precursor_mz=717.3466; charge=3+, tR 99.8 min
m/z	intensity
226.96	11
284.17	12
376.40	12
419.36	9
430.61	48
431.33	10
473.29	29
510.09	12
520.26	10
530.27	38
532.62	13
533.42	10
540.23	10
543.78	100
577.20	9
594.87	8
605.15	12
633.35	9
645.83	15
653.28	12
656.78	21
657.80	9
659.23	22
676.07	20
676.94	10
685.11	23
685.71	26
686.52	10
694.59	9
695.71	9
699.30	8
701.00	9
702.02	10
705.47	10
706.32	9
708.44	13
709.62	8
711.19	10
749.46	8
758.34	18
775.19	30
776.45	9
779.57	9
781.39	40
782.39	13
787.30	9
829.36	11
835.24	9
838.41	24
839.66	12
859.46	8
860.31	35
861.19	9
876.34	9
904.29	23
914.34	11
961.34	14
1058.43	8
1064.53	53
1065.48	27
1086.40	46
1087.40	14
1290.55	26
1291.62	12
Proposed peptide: (tmt)-FYLQGPEPEPGQ(deam)GTEDR
ID confidence: good
Alternative assignments: -
Modifications: a TMT 6/10/11-plex tag on the N-terminus and deamidation on Q12
Formula: C92[13C]4H141N22[15N]O33
Theoretical neutral mass: 2149.0167 Da
Explained intensity: 49%
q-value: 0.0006
Protein match: Laminin subunit alpha-5 (LAMA5, O15230)
Position in protein: 2764-2780
Precursor neutral mass: 2149.018 Da
Residues whose order the peaks leave open: F1-Y2, P6-E7, P8-E9, G11-Q12, T14-R17
Peaks accounted for: 520.26: y4, 577.20: y5, 860.31: y8, 430.61: y8^2, 1086.40: y10, 543.78: y10^2, 656.78: y12^2, 749.46: y14^2, 540.23: b2, 653.28: b3, 781.39: b4, 838.41: b5, 1064.53: b7, 1290.55: b9, 645.83: b9^2, 694.59: b10^2, 787.30: b12^2, 782.39: b4 13C, 861.19: y8 13C, 1065.48: b7 13C, 1087.40: y10 13C, 1291.62: b9 13C

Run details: This sample is of Homo sapiens origin. The digesting enzyme was trypsin. Acquisition details: instrument Orbitrap Fusion, fragmentation CID. MS2 resolution: low (0.5 m/z tolerance).